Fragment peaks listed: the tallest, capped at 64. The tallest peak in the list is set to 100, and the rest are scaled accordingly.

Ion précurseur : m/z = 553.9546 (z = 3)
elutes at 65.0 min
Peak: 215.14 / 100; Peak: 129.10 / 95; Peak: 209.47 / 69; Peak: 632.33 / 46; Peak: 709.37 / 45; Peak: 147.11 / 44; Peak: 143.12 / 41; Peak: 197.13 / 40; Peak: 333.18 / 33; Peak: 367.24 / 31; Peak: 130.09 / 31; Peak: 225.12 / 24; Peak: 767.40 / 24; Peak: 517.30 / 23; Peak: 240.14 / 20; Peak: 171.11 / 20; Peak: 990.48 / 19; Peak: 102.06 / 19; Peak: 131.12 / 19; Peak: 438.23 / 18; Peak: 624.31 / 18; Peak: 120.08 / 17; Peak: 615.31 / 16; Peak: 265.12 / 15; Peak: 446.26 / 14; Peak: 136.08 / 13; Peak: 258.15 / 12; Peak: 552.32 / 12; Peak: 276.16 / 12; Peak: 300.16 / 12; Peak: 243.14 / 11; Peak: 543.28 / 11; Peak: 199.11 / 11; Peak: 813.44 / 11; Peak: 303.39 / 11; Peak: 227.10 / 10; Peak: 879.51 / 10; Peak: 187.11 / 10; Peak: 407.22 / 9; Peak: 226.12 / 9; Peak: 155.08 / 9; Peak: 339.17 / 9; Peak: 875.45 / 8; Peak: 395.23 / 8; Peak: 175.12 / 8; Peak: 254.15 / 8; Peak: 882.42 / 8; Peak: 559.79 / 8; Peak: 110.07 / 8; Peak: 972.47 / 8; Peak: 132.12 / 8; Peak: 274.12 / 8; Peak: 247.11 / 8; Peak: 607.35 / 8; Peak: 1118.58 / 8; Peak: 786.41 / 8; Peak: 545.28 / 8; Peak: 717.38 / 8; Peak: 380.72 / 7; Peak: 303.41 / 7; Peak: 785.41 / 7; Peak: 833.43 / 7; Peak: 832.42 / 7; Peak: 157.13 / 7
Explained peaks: 147.11: y1; 276.16: y2; 333.18: y3; 446.26: y4; 517.30: y5; 632.33: y6; 380.72: y7(2+); 875.45: y8; 438.23: y8(2+); 990.48: y9; 1118.58: y10; 559.79: y10(2+); 624.31: y11(2+); 709.37: y13(2+); 243.14: b2; 300.16: b3; 785.41: b7; 129.10: y1-H2O; 130.09: y1-NH3; 258.15: y2-H2O; 615.31: y6-NH3; 972.47: y9-H2O; 225.12: b2-H2O; 395.23: b4-H2O; 767.40: b7-H2O; 882.42: b8-H2O; 102.06: a1; 215.14: a2; 143.12: int(LG-CO); 171.11: int(LG)
Hits:
1) ELGIEKDDKDAIGEK: 0.99
Modified residues: none
Monoisotopic mass: 1658.8363 Da
Precursor error: +3.4 ppm
Backbone bonds with an ion: 13 of 14
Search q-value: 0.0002
Taxon: Drosophila melanogaster
Observed mass: 1658.842 Da
Order not fixed by the main ion series: E1-L2

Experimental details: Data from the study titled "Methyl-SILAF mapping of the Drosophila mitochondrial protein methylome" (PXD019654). In terms of species, the sample is from Drosophila melanogaster. The proteins had been digested by trypsin. MS/MS fragmentation: HCD.